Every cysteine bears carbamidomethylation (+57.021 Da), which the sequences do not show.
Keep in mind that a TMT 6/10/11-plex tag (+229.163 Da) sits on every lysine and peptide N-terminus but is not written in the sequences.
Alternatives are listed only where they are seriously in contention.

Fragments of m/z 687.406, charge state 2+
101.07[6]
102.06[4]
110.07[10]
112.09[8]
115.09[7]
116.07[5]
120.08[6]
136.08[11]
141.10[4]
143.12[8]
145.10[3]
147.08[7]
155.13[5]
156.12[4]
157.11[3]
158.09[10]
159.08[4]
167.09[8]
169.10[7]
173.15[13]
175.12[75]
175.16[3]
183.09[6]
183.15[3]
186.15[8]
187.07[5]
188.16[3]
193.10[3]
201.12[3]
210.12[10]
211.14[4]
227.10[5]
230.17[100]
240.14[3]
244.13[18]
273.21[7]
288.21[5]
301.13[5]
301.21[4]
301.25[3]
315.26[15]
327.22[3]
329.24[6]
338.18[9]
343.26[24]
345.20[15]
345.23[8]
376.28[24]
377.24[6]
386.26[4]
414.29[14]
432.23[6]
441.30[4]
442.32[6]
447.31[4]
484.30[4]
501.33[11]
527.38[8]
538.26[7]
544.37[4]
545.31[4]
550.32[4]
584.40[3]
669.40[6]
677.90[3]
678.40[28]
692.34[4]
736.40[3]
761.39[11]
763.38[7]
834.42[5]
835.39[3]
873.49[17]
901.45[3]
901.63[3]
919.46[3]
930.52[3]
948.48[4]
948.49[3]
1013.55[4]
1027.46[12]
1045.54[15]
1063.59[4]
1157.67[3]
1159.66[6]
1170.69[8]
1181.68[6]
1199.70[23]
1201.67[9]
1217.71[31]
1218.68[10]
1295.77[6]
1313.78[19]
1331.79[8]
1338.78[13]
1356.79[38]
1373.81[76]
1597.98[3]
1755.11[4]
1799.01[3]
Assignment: IALGSSDGLRR
Posterior probability: 0.99
Mods: only the fixed ones | Chemical formula: C55[13C]4H105N18[15N]O18 | Monoisotopic mass: 1372.7990 Da | Bonds covered: 7 of 10 | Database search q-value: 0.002 | Source protein: ATP synthase subunit beta (atpD, Q0K5M7) | Residues: 61-71 | Protein's organism: Cupriavidus necator | Observed mass: 1372.797 Da | Specificity: one end was not made by the enzyme | Order taken from the database: S5-D7, L9-R10
Annotation:
| m/z | ion |
|---|---|
| 230.17 | cleaved tag |
| 1373.81 | precursor |
| 175.12 | y1 |
| 678.40 | precursor-18^2+ |
| 343.26 | b1 |
| 1199.70 | b10 |
| 873.49 | b7 |
| 315.26 | a1 |
| 414.29 | b2 |
| 501.33 | y4 |
| 158.09 | y1-17 |
| 112.09 | imm(R-17) |
| 527.38 | b3 |
| 1181.68 | b10-18 |
| 484.30 | y4-17 |
| 1013.55 | y10-18 |
| 327.22 | internal GLR |
| 157.11 | y1-18 |
| 930.52 | b8 |
| 584.40 | b4 |

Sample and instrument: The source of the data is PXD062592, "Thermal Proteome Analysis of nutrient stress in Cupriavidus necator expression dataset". Species of origin: Cupriavidus necator H16. Experimental condition: strain: H16; material: cells. Digestion enzyme: trypsin. What were the spectra measured on? Q Exactive. Fragment peaks have been charge-reduced to 1+ wherever their charge could be determined.